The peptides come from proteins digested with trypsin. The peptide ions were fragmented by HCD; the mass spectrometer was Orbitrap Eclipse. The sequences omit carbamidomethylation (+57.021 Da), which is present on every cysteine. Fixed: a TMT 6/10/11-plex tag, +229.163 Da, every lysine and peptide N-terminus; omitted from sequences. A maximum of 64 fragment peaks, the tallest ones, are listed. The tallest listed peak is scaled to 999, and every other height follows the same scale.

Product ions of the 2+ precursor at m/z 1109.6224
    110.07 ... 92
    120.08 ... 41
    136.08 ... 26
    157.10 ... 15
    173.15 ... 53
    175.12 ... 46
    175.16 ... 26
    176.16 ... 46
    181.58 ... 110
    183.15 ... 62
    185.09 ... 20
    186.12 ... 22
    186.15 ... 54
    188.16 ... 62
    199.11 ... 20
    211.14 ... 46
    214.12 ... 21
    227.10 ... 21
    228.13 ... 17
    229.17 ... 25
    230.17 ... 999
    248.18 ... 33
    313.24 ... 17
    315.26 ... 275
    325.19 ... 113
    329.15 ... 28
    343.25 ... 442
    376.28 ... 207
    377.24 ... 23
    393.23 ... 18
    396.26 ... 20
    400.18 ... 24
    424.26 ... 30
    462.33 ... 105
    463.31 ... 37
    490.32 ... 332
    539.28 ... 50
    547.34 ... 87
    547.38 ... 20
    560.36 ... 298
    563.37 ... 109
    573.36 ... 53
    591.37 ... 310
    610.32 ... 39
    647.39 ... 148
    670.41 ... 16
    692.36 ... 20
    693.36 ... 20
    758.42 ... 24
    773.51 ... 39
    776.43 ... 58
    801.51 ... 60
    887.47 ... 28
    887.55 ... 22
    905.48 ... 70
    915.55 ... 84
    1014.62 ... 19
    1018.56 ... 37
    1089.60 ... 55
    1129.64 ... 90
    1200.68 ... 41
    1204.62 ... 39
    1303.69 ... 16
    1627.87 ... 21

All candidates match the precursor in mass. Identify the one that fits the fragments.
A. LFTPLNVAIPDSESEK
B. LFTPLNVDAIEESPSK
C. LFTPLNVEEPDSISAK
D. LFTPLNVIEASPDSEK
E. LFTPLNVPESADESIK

B; LFTPLNVDAIEESPSK.

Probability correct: 99%
Peak labels: 230.17 [cleaved tag]; 343.25 [b1]; 490.32 [b2]; 591.37 [b3]; 560.36 [y3]; 315.26 [a1]; 376.28 [y1]; 647.39 [y4]; 325.19 [int PLN]; 563.37 [a3]; 462.33 [a2]; 1129.64 [b8]; 915.55 [b6]; 905.48 [y6]; 183.15 [int PL-CO]; 801.51 [b5]; 776.43 [y5]; 1089.60 [y8]; 573.36 [b3-H2O]; 539.28 [int PLNVD]; 211.14 [int PL]; 120.08 [F immonium]; 1200.68 [b9]; 773.51 [a5]; 1204.62 [y9]; 610.32 [int PLNVDA]; 463.31 [y2]; 1018.56 [y7]; 424.26 [int PLNV]; 887.47 [y6-H2O]; 329.15 [int NVD]; 400.18 [int NVDA]; 758.42 [y5-H2O]; 186.12 [int NV-CO]; 887.55 [a6]; 1627.87 [y13]; 214.12 [int NV]; 199.11 [int TP]; 185.09 [int SP]; 1014.62 [b7]; 228.13 [int LN]; 670.41 [b4-H2O]; 1303.69 [y10]; 157.10 [int SP-CO]